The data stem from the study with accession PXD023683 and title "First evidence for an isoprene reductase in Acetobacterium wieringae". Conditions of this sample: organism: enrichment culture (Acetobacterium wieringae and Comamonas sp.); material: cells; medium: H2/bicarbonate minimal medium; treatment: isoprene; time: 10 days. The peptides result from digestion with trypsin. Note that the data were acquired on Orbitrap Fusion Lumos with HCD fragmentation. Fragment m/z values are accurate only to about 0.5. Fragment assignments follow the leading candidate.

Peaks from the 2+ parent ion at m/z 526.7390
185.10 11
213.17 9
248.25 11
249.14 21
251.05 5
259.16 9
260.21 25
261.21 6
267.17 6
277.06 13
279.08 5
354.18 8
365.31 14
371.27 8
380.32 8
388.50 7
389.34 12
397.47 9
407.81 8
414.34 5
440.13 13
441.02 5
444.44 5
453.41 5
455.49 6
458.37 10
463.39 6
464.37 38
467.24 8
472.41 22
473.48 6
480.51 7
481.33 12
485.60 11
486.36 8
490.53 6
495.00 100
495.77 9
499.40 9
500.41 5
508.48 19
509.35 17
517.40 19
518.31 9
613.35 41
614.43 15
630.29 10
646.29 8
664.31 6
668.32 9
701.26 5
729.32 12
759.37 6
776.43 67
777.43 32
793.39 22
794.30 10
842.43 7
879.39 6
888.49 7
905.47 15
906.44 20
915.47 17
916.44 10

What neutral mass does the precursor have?
1051.463 Da, i.e. (m/z − 1.00728) × 2.

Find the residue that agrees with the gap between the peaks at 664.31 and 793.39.
The spacing of 129.08 matches glutamate (E), whose residue mass is 129.04.

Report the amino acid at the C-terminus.
Residue: lysine (K).

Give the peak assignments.
249.14 is a2, 259.16 is b2-H2O, 260.21 is y2, 277.06 is b2, 371.27 is y3-H2O, 389.34 is y3, 440.13 is b3, 441.02 is b3 iso1, 453.41 is y7++, 613.35 is y5, 614.43 is y5 iso1, 646.29 is b5-H2O, 664.31 is b5, 759.37 is y6-NH3, 776.43 is y6, 777.43 is y6 iso1, 793.39 is b6, 794.30 is b6 iso1, 905.47 is y7, 906.44 is b7

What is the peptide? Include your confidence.
M[Oxidation]EYSHEIK (0.99)

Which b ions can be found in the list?
b2, b3, b5, b6 and b7.

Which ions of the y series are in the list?
y2, y3, y5, y6 and y7.

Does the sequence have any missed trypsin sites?
Count: 0.